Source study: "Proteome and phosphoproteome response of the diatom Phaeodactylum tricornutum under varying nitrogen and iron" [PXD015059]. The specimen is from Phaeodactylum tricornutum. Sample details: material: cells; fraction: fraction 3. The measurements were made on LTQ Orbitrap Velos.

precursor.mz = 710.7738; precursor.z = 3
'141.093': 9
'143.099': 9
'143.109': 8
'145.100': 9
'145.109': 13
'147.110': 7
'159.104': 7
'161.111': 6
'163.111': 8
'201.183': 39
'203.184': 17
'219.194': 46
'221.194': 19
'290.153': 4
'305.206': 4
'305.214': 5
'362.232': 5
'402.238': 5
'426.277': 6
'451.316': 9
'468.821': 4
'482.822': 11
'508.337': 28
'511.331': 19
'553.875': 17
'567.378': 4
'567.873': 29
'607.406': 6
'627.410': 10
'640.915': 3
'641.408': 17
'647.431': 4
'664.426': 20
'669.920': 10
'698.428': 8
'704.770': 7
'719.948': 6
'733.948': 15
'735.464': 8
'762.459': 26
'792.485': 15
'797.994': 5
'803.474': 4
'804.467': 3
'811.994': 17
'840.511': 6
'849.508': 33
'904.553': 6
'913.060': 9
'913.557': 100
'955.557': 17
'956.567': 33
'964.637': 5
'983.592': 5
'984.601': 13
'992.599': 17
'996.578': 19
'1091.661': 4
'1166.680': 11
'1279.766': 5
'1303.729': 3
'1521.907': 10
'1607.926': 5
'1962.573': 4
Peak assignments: 451.316 = y1, 508.337 = y2, 607.406 = y3, 664.426 = y4, 735.464 = y5, 792.485 = y6, 849.508 = y7, 996.578 = y8, 1166.680 = y10, 1279.766 = y11, 362.232 = b1, 426.277 = b3(2+), 964.637 = b4, 482.822 = b4(2+), 511.331 = b5(2+), 567.873 = b6(2+), 641.408 = b7(2+), 669.920 = b8(2+), 698.428 = b9(2+), 733.948 = b10(2+), 762.459 = b11(2+), 811.994 = b12(2+), 840.511 = b13(2+), 803.474 = b12-NH3(2+), 704.770 = precursor-H2O(3+), 305.214 = intact tag
Leading candidate: (itraq8)-GGK(itraq8)IGLFGGAGVGK(itraq8), high, 99%
PTMs: an iTRAQ 8-plex tag on the N-terminus, an iTRAQ 8-plex tag on K3 and an iTRAQ 8-plex tag on K14 | Chemical formula: C76[13C]21H164N25[15N]3O24 | Calculated monoisotopic mass: 2129.3089 Da | Intensity explained: 41% | Observed mass: 2129.300 Da | Order taken from the database: G2-K3